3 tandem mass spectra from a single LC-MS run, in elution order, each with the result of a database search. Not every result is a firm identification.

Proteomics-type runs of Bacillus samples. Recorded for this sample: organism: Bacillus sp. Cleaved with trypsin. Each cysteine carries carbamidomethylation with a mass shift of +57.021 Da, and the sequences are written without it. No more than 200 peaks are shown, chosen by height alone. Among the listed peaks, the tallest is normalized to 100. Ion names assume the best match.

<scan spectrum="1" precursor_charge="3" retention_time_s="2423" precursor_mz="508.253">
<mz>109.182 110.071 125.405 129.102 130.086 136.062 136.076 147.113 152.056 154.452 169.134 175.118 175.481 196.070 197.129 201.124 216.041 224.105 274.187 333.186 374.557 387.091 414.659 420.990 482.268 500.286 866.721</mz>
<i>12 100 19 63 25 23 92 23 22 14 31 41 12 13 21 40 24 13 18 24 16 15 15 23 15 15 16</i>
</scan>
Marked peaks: no assignments
Top candidate: not identified

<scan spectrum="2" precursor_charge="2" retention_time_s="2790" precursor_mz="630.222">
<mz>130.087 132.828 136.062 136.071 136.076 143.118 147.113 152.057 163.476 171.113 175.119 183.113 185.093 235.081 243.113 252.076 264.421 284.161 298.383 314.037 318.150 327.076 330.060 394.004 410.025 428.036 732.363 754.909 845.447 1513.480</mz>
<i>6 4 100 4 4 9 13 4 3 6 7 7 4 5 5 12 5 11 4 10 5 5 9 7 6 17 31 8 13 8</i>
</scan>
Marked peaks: no assignments
Top candidate: unassigned

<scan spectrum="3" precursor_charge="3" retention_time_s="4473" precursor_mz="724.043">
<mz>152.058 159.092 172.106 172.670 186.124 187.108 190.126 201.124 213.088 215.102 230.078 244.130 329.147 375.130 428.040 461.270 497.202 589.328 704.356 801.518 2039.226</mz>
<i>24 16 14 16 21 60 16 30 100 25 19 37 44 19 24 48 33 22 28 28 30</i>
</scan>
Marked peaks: 801.518 y7; 215.102 b2 +DV; 329.147 b3 +N; 187.108 a2
Top candidate: DVNVPDIGSDEVEVTEILVK (60%)